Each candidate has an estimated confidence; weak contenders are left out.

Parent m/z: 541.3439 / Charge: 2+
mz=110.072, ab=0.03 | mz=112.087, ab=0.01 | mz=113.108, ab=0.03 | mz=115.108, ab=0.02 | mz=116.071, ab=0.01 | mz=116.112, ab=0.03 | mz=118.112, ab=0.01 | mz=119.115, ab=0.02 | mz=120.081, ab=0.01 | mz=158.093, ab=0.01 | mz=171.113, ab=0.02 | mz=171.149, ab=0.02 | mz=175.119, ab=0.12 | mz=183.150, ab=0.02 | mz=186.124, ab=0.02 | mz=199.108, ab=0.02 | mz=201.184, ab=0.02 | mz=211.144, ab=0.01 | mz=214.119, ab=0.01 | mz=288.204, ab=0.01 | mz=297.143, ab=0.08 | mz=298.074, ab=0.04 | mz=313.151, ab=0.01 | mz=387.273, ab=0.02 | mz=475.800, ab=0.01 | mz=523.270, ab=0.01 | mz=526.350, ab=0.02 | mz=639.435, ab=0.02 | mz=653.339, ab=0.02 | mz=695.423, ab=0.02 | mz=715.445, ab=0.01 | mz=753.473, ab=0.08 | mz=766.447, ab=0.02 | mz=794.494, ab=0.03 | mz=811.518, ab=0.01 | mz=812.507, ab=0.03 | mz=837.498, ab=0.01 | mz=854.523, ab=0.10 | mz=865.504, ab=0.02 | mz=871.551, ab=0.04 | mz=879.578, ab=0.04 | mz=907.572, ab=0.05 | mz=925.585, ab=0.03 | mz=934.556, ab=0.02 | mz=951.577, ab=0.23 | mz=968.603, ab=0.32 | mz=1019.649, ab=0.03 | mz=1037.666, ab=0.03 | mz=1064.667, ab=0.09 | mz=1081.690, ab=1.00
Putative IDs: {"IPTNLRVLR": "99%"}
Modified residues: none
Mass error: -3.2 ppm
Explained intensity: 75%
Bond coverage: 5 of 8
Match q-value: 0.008
Protein: Fibrinogen beta chain (FGB, P02675)
Residues: 191-199
Protein's organism: Homo sapiens
Neutral mass: 1080.673 Da
Order not fixed by the main ion series: T3-R6
Assignments:
mz=110.072, ab=0.03, id=n/a | mz=112.087, ab=0.01, id=Imm-R-NH3 | mz=113.108, ab=0.03, id=n/a | mz=115.108, ab=0.02, id=n/a | mz=116.071, ab=0.01, id=n/a | mz=116.112, ab=0.03, id=n/a | mz=118.112, ab=0.01, id=n/a | mz=119.115, ab=0.02, id=n/a | mz=120.081, ab=0.01, id=n/a | mz=158.093, ab=0.01, id=y1-NH3 | mz=171.113, ab=0.02, id=n/a | mz=171.149, ab=0.02, id=n/a | mz=175.119, ab=0.12, id=y1 | mz=183.150, ab=0.02, id=a2 | mz=186.124, ab=0.02, id=n/a | mz=199.108, ab=0.02, id=n/a | mz=201.184, ab=0.02, id=n/a | mz=211.144, ab=0.01, id=b2 | mz=214.119, ab=0.01, id=n/a | mz=288.204, ab=0.01, id=y2 | mz=297.143, ab=0.08, id=n/a | mz=298.074, ab=0.04, id=n/a | mz=313.151, ab=0.01, id=internal PTN | mz=387.273, ab=0.02, id=y3 | mz=475.800, ab=0.01, id=y8-H2O(2+) | mz=523.270, ab=0.01, id=n/a | mz=526.350, ab=0.02, id=y4-NH3 | mz=639.435, ab=0.02, id=y5-NH3 | mz=653.339, ab=0.02, id=n/a | mz=695.423, ab=0.02, id=b6 | mz=715.445, ab=0.01, id=n/a | mz=753.473, ab=0.08, id=y6-NH3 | mz=766.447, ab=0.02, id=n/a | mz=794.494, ab=0.03, id=b7 | mz=811.518, ab=0.01, id=n/a | mz=812.507, ab=0.03, id=n/a | mz=837.498, ab=0.01, id=n/a | mz=854.523, ab=0.10, id=y7-NH3 | mz=865.504, ab=0.02, id=n/a | mz=871.551, ab=0.04, id=y7 | mz=879.578, ab=0.04, id=a8 | mz=907.572, ab=0.05, id=b8 | mz=925.585, ab=0.03, id=n/a | mz=934.556, ab=0.02, id=n/a | mz=951.577, ab=0.23, id=y8-NH3 | mz=968.603, ab=0.32, id=y8 | mz=1019.649, ab=0.03, id=n/a | mz=1037.666, ab=0.03, id=n/a | mz=1064.667, ab=0.09, id=n/a | mz=1081.690, ab=1.00, id=precursor

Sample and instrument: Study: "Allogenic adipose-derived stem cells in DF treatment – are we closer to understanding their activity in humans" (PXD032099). Sample organism: Homo sapiens. Recorded for this sample: material: wound scraping; clinical group: neuropathic diabetic foot ulcer. Digestion enzyme: trypsin. The instrument in this experiment was Q Exactive. Note that fragments of known charge are reported as if singly charged.